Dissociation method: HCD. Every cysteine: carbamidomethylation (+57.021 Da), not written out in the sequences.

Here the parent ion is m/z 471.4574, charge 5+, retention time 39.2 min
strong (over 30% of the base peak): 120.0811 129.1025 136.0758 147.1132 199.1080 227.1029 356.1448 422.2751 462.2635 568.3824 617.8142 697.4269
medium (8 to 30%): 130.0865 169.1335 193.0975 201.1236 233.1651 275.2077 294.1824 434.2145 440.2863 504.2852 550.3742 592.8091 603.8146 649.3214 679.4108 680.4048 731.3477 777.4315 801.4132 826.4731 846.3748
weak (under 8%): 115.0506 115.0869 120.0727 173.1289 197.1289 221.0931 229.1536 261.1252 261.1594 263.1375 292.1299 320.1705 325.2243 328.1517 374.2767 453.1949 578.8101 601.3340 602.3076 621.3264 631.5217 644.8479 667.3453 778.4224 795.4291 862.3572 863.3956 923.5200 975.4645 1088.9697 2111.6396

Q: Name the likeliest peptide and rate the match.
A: GGYRPAEDKIFPVPEEPPVKK (confidence 0.99)

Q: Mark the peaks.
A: b2 = 115.05 | imm. F = 120.08 | y1-H2O = 129.10 | y1-NH3 = 130.09 | imm. Y = 136.08 | y1 = 147.11 | internal PV-CO = 169.13 | internal GY-CO = 193.10 | internal PV = 197.13 | internal PE-CO = 199.11 | internal GY = 221.09 | internal PE = 227.10 | internal IF-CO = 233.17 | internal IF = 261.16 | y2 = 275.21 | internal PVP = 294.18 | internal YR = 320.17 | internal PVK = 325.22 | internal PEE = 356.14 | y3 = 374.28 | internal PPVK = 422.28 | b4 = 434.21 | internal PEEP = 453.19 | y8^2+ = 462.26 | internal DKIF = 504.29 | y5 = 568.38 | b6 = 602.31 | b11^2+ = 617.81 | internal PVPEEP = 649.32 | y6-H2O = 679.41 | y6-NH3 = 680.40 | y6 = 697.43 | b7 = 731.35 | y7 = 826.47 | b8 = 846.37 | y8 = 923.52